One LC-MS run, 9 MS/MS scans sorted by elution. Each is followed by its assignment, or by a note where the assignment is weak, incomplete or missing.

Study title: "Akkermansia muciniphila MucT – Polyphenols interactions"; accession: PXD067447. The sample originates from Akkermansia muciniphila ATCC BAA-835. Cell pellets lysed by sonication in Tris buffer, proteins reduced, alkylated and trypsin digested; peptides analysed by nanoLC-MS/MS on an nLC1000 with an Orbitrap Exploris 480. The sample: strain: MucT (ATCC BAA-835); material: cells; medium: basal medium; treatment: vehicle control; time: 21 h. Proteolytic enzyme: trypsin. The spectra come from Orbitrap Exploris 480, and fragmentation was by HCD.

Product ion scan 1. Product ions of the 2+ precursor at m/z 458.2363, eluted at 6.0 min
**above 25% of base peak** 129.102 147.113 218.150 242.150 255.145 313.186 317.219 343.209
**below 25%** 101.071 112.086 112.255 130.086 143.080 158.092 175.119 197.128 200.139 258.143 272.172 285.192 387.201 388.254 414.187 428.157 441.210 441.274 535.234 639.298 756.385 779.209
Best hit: unknown
Observed mass: 914.458 Da

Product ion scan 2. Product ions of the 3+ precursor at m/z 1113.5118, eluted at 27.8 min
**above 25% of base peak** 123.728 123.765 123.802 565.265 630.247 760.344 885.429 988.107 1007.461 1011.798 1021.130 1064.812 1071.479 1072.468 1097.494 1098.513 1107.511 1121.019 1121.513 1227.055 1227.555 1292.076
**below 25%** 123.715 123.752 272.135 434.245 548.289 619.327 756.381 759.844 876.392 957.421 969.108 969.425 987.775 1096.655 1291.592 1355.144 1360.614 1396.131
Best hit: no reliable match
Observed mass: 3337.514 Da

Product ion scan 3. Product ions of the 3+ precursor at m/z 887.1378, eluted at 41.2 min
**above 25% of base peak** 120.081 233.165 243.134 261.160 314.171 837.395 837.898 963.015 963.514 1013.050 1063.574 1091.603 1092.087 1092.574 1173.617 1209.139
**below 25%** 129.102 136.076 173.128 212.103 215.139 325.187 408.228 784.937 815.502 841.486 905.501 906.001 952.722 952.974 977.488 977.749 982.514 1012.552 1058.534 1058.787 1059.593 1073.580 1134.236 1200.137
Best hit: none found
Observed mass: 2658.392 Da

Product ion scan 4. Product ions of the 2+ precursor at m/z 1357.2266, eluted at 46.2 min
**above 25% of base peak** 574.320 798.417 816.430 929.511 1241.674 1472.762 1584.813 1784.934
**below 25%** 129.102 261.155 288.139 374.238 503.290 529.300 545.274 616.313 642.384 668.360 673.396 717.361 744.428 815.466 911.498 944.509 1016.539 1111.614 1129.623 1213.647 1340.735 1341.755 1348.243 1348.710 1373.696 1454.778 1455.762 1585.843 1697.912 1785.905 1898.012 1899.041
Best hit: none found
Observed mass: 2712.439 Da

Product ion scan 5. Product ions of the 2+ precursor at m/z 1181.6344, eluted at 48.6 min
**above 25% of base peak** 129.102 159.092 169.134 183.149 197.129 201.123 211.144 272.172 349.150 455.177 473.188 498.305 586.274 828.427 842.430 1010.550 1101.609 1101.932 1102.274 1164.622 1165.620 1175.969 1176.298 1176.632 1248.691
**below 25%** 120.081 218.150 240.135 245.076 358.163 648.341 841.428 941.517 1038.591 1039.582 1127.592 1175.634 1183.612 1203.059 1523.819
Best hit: no confident match
Observed mass: 2361.254 Da

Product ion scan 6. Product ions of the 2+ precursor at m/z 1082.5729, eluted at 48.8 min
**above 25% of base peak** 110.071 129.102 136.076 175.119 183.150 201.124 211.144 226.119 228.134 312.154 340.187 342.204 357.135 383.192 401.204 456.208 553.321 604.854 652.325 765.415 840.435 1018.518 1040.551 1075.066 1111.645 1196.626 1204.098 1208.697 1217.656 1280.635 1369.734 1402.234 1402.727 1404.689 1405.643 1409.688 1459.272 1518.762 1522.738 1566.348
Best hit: unknown
Observed mass: 2163.131 Da

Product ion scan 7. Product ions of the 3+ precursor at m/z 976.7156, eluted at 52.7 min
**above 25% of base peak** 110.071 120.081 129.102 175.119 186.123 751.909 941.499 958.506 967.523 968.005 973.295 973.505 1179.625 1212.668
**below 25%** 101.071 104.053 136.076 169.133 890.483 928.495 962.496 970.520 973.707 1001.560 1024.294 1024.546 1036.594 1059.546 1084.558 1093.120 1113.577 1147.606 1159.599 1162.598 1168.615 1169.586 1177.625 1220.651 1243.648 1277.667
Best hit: no peptide assigned
Observed mass: 2927.125 Da

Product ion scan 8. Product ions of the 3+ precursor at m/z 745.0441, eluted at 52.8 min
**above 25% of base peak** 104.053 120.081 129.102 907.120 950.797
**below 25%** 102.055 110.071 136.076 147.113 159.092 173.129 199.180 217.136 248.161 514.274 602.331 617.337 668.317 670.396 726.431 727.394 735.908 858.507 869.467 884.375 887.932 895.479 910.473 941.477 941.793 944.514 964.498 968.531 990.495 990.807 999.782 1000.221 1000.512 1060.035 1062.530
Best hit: none found
Observed mass: 2232.110 Da

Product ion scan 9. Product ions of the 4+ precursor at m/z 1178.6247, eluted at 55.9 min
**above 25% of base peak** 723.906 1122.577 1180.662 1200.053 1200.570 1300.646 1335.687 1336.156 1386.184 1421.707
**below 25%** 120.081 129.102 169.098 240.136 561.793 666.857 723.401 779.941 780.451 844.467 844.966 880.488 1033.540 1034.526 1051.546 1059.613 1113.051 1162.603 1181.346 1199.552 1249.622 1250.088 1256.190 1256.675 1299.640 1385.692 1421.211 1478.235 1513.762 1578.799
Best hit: unidentified
Observed mass: 4710.470 Da